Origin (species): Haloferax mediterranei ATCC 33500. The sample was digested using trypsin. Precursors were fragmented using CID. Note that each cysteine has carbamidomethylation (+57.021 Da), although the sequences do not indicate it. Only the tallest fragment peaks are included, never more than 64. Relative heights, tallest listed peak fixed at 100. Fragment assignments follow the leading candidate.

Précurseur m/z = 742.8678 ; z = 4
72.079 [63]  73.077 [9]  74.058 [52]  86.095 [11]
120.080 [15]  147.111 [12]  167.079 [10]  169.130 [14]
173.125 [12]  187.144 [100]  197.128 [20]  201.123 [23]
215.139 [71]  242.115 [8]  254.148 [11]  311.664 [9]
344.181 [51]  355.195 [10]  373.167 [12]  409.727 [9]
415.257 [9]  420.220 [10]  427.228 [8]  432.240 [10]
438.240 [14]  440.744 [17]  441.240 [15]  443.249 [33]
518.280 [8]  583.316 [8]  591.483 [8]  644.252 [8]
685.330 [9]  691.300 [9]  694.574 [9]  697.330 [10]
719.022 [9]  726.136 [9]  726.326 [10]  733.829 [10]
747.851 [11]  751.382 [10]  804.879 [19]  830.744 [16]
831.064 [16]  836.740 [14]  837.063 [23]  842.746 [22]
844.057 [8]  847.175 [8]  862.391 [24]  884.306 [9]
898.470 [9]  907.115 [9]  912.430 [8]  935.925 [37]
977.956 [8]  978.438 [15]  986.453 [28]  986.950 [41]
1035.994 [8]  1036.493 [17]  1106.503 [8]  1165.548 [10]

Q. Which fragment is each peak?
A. 187.144: a2, 215.139: b2, 72.079: immonium V, 344.181: b3, 986.950: y18++ isotope, 935.925: y17++, 443.249: b4, 986.453: y18++, 862.391: y16++, 201.123: internal-TV, 842.746: y24+++, 197.128: b2-H2O, 804.879: y15++, 1036.493: y19++ isotope, 120.080: immonium F, 373.167: y3-H2O, 147.111: y1, 747.851: y14++, 254.148: internal-PVG, 86.095: immonium L/I, 355.195: internal-PVGT, 697.330: y13++, 1165.548: y22++, 726.326: y6, 415.257: a4, 1035.994: y19++, 912.430: y8, 1106.503: y10, 977.956: y18-NH3++

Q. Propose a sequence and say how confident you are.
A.
1. TIEVPVGTTVTFDNTSSIGHSVTAYEDK 0.99

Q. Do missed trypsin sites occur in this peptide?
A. No.